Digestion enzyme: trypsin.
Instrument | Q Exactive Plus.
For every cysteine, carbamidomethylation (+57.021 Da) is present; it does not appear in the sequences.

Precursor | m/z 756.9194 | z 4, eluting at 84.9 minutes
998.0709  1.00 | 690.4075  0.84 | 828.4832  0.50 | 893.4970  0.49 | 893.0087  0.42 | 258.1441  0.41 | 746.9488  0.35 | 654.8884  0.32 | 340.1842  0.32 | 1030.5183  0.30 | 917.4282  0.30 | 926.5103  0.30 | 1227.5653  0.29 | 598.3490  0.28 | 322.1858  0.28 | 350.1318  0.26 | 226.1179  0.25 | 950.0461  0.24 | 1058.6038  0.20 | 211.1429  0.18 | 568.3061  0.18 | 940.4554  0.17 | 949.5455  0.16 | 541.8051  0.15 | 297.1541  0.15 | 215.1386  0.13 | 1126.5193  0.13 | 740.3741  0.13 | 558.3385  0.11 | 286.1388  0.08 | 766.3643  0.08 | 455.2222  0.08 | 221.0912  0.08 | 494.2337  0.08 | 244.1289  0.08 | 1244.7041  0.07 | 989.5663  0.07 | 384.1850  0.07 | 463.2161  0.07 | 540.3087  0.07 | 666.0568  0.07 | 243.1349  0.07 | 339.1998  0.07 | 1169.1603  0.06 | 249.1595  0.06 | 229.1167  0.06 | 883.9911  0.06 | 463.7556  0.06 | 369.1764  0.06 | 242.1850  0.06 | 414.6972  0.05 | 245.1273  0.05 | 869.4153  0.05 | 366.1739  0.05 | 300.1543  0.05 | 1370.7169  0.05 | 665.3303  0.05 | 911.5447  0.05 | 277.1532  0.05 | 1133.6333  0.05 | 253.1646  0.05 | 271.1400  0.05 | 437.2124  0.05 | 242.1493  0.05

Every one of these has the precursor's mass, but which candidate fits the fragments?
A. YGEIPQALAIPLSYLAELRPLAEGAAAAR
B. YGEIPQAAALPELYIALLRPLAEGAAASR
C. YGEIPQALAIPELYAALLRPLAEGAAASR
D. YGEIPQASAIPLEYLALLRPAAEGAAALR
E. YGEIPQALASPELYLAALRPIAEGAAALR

Option D: YGEIPQASAIPLEYLALLRPAAEGAAALR. b and y ions matched in the spectrum: 9 for A, 6 for B, 5 for C, 19 for D and 13 for E.

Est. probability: 0.99
Peak assignments:
| m/z | ion |
|---|---|
| 211.1429 | int IP |
| 215.1386 | int EI-CO |
| 221.0912 | b(2) |
| 226.1179 | int PQ |
| 243.1349 | int EI |
| 249.1595 | int YL-CO |
| 271.1400 | int GAAA |
| 277.1532 | int YL |
| 297.1541 | int PQA |
| 300.1543 | int GEI |
| 339.1998 | int IPQ |
| 340.1842 | int EIP |
| 350.1318 | b(3) |
| 369.1764 | int PAAE |
| 384.1850 | int PQAS |
| 455.2222 | int PQASA |
| 463.2161 | b(4) |
| 463.7556 | y(10)^2 |
| 541.8051 | y(11)^2 |
| 558.3385 | y(6) |
| 568.3061 | int PQASAI |
| 598.3490 | y(12)^2 |
| 654.8884 | y(13)^2 |
| 690.4075 | y(14)^2 |
| 746.9488 | y(15)^2 |
| 828.4832 | y(16)^2 |
| 883.9911 | y(17)-H2O^2 |
| 893.0087 | y(17)^2 |
| 917.4282 | b(9) |
| 926.5103 | y(10) |
| 949.5455 | y(18)^2 |
| 950.0461 | y(18)^2 iso1 |
| 989.5663 | y(19)-NH3^2 |
| 998.0709 | y(19)^2 |
| 1030.5183 | b(10) |
| 1133.6333 | y(22)^2 |
| 1169.1603 | y(23)^2 |